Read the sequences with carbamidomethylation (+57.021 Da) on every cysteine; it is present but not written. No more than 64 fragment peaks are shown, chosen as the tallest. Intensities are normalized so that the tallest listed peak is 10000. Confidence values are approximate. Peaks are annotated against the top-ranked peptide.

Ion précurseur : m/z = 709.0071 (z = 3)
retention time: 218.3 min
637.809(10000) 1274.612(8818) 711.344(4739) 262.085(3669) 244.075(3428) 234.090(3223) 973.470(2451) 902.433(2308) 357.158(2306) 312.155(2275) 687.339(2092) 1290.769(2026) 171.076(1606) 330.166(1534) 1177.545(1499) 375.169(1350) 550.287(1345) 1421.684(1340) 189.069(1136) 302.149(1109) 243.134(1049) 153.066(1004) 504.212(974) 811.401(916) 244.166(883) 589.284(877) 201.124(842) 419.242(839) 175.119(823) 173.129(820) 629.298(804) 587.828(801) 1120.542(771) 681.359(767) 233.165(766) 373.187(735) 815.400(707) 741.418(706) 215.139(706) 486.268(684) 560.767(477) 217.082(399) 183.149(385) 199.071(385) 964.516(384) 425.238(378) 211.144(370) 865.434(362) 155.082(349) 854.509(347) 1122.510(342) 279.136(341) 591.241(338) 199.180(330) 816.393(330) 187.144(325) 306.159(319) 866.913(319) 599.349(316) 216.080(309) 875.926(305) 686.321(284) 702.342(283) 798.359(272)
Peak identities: y1 +R = 175.119; y2 +M = 306.159; y3 +L = 419.242; y4 +M = 550.287; y5 +H = 687.339; y6 +Q = 815.400; y7 +S = 902.433; y8 +A = 973.470; y9 +F = 1120.542; y9(2+) = 560.767; y10(2+) +G = 589.284; y11 +P = 1274.612; y11(2+) = 637.809; y12 +F = 1421.684; y12(2+) = 711.344; y14(2+) +SI = 811.401; y15(2+) +E = 875.926; b2 +CT = 262.085; b3 +I = 375.169; b4 +E = 504.212; b5 +S = 591.241; y11-NH3(2+) = 629.298; y12-H2O(2+) = 702.342; y15-H2O(2+) = 866.913; b2-H2O = 244.075; b3-H2O = 357.158; b6-H2O = 686.321; a2 = 234.090; int. PG = 155.082; int. SI-CO = 173.129; int. TI-CO = 187.144; int. ES-H2O = 199.071; int. SI = 201.124; int. TI = 215.139; int. ES = 217.082; int. IE = 243.134; int. FPG = 302.149; int. IES-H2O = 312.155; int. IES = 330.166; int. PGFA = 373.187
Candidates:
* CTIESIFPGFASQHMLMR [99%]
Modified residues: only the fixed ones; Theoretical neutral mass: 2123.9955 Da; Precursor mass error: +1.9 ppm; Bond coverage: 16 of 17; Source protein: Histone-lysine N-methyltransferase EZH1 (EZH1, Q92800); Taxon: Homo sapiens; Precursor neutral mass: 2123.999 Da; Residues the ladder does not order: C1-T2

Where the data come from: The sample was sourced from Homo sapiens. Recorded for this sample: material: peripheral blood mononuclear cell nuclear extract; treatment: none (nuclear proteome); extract: nuclear extract, FASP digest; method: label-free, SAX fractionation; fraction: SAX pH 5. Digestion protease: trypsin. Dissociation method: HCD.